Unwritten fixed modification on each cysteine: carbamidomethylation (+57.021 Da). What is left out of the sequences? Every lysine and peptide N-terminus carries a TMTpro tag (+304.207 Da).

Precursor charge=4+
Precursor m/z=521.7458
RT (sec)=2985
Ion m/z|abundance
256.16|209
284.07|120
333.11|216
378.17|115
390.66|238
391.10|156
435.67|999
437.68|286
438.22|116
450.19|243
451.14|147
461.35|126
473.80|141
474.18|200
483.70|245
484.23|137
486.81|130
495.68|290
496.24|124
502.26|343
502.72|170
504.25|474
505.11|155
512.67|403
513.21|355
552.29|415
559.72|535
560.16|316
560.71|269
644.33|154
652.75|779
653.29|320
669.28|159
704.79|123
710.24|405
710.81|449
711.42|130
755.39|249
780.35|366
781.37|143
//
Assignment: SCLDWDEPAEGHHAR [0.90]
Formula: C82[13C]7H131N25[15N]2O29S
Bond coverage: 6 of 14
Protein's organism: Streptomyces formicae
Precursor neutral mass: 2082.954 Da
Order taken from the database: S1-C2, P8-R15
Peak annotations: y8++ = 437.68, y9++ +E = 502.72, y10++ +D = 559.72, y11++ +W = 652.75, y11+++ = 435.67, y12++ +D = 710.24, y12+++ = 474.18, b2 +SC = 552.29, b4 +LD = 780.35, b4 iso1 = 781.37

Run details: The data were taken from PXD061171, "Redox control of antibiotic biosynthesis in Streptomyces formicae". Material from Streptomyces formicae was analysed. The sample was digested using trypsin. Fragmentation: CID; instrument: Orbitrap Eclipse. Expect fragment mass errors of up to 0.5 m/z.